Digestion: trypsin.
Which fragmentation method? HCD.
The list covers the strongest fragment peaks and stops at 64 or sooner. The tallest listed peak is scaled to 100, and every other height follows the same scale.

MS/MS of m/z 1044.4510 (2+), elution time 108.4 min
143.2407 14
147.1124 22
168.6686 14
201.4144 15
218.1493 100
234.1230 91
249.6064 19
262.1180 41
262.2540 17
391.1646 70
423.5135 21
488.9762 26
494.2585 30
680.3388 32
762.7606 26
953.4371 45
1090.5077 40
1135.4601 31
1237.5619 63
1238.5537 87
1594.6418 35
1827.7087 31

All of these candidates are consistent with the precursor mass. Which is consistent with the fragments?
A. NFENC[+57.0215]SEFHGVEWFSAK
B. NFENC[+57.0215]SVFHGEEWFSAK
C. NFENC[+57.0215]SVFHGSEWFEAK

Option C: NFENC[+57.0215]SVFHGSEWFEAK. How many b and y ions does each candidate match? 4 for A, 8 for B and 10 for C.

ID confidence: very high, 99%
Peak labels: 147.11 y1+, 218.15 y2+, 494.26 y4+, 680.34 y5+, 953.44 y8+, 1237.56 y10+, 262.12 b2+, 391.16 b3+, 1135.46 b9+, 1594.64 b13+, 234.12 a2+